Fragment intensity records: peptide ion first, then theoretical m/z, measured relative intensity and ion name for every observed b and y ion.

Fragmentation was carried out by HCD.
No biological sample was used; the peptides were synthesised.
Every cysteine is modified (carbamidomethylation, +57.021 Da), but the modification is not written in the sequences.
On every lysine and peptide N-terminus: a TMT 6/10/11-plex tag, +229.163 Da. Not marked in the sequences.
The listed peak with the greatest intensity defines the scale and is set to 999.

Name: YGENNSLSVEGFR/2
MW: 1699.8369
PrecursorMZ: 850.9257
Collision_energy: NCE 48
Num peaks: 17
175.119 999 y1+
322.187 110 y2+
379.209 819 y3+
393.234 529 b1+
450.255 430 b2+
508.251 100 y4+
579.298 460 b3+
607.320 70 y5+
693.341 529 b4+
694.352 210 y6+
807.383 420 b5+
894.415 340 b6+
1007.500 60 b7+
1008.511 30 y9+
1094.532 60 b8+
1122.554 60 y10+
1308.618 40 y12+

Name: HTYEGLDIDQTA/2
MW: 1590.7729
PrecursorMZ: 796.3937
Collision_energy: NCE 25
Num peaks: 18
191.103 180 y2+
319.161 90 y3+
367.229 100 b1+
434.188 30 y4+
465.748 60 b6++
468.277 70 b2+
523.261 999 b7++
579.803 210 b8++
631.340 140 b3+
637.317 849 b9++
701.346 839 b10++
751.870 210 b11++
760.383 190 b4+
817.404 120 b5+
930.488 250 b6+
1045.515 480 b7+
1158.599 290 b8+
1273.626 260 b9+

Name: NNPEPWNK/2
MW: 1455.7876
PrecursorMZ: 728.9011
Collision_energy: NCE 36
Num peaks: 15
344.213 360 b1+
376.276 220 y1+
387.229 50 y4++
458.256 569 b2+
490.319 210 y2+
555.309 60 b3+
676.398 90 y3+
684.351 519 b4+
773.451 999 y4+
781.404 30 b5+
902.493 60 y5+
967.484 60 b6+
999.546 509 y6+
1081.526 80 b7+
1113.589 100 y7+

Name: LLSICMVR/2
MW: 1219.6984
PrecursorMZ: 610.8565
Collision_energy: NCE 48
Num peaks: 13
175.119 999 y1+
274.187 120 y2+
343.254 649 b1+
405.228 120 y3+
456.338 450 b2+
543.370 979 b3+
565.258 80 y4+
656.454 290 b4+
678.343 40 y5+
765.375 110 y6+
816.485 170 b5+
878.459 80 y7+
947.526 20 b6+

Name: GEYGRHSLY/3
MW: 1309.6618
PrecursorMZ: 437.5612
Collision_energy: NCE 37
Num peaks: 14
182.081 400 y1+
287.192 100 b1+
295.165 80 y2+
382.197 20 y3+
396.714 999 b5++
416.234 440 b2+
465.243 529 b6++
508.759 559 b7++
565.301 40 b8++
579.298 100 b3+
636.319 250 b4+
732.379 60 y6+
792.420 240 b5+
929.479 30 b6+

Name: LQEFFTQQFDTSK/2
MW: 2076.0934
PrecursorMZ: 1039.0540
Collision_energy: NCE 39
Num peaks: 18
343.254 699 b1+
376.276 569 y1+
463.308 470 y2+
471.313 669 b2+
564.355 949 y3+
600.355 999 b3+
679.382 350 y4+
747.424 659 b4+
826.451 310 y5+
894.492 480 b5+
954.509 210 y6+
995.540 270 b6+
1082.568 100 y7+
1123.599 180 b7+
1183.616 250 y8+
1251.657 170 b8+
1330.684 130 y9+
1513.752 140 b10+